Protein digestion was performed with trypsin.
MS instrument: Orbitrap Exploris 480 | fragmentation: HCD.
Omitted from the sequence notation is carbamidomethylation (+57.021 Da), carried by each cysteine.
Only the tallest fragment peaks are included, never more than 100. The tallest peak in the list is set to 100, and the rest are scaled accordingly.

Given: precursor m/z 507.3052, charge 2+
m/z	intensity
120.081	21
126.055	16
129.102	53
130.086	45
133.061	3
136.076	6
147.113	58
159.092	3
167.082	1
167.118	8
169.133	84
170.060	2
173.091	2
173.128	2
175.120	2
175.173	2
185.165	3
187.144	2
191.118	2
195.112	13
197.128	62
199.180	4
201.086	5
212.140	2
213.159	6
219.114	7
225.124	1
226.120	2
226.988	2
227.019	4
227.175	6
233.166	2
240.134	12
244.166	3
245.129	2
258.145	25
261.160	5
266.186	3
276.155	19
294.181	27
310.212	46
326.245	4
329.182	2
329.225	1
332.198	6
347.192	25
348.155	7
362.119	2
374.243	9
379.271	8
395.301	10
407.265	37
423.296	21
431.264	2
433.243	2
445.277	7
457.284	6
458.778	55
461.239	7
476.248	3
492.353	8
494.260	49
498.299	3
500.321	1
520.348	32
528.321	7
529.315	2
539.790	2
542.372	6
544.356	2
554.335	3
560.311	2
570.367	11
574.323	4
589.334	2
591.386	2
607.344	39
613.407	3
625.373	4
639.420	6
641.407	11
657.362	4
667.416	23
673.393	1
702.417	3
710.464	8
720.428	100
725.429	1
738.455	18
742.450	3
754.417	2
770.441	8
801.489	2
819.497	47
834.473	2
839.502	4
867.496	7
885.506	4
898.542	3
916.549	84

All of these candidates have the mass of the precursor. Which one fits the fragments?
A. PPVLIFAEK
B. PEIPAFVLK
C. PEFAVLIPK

A fits best. Matches among the b and y ions: 16 for A, 5 for B and 7 for C.

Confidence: very high, 99%
Assigned peaks: y6+ 720.428, y8+ 916.549, PV-CO internal 169.133, PV internal 197.128, y1+ 147.113, y8++ 458.778, y1-H2O+ 129.102, y4+ 494.260, y7+ 819.497, PVL internal 310.212, y1-NH3+ 130.086, y5+ 607.344, b4+ 407.265, b5+ 520.348, b3+ 294.181, y2-H2O+ 258.145, y3+ 347.192, b6+ 667.416, imm(F) 120.081, PVLI internal 423.296, y2+ 276.155, b7+ 738.455, b2+ 195.112, PVLIF internal 570.367, LIF internal 374.243, a2+ 167.118, a4+ 379.271, a5+ 492.353, FAE internal 348.155, b8+ 867.496, LIFA internal 445.277, FA internal 219.114, IFAE internal 461.239, LI internal 227.175, VL internal 213.159, a6+ 639.420, IFA internal 332.198, IF internal 261.160, AE internal 201.086, LI-CO internal 199.180, a8+ 839.502, VLI internal 326.245, VL-CO internal 185.165, y8-H2O+ 898.542, parent-H2O++ 498.299, a3+ 266.186, y6-H2O+ 702.417, y4-H2O+ 476.248, IF-CO internal 233.166, FA-CO internal 191.118, AE-CO internal 173.091, y5-H2O+ 589.334, y3-H2O+ 329.182, y7-H2O+ 801.489